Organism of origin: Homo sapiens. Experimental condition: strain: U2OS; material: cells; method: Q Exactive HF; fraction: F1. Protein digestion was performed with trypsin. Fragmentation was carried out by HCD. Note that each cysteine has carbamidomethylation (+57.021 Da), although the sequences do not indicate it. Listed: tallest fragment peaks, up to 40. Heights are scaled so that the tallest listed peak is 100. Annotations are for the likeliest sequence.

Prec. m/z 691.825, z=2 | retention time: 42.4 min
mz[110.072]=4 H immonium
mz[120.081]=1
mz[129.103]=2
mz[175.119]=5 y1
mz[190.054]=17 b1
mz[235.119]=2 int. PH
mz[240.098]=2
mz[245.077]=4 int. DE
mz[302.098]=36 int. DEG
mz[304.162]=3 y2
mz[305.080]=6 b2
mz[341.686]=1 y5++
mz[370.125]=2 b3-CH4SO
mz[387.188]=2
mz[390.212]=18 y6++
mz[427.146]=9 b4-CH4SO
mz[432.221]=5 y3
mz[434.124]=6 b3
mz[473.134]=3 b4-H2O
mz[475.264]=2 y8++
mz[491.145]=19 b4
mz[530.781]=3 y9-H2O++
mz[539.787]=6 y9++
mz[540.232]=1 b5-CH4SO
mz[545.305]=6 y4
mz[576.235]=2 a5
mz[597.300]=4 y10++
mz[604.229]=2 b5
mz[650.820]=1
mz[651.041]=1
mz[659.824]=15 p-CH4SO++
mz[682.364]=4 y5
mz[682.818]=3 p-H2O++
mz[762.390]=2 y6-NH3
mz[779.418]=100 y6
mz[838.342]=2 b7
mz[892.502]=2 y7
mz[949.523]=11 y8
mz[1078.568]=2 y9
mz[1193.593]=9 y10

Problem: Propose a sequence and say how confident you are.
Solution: (+42.01)-M(+15.99)DEGIPHLQER
Confidence in the match: 0.99

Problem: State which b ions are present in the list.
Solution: b1, b2, b3, b4, b5 and b7.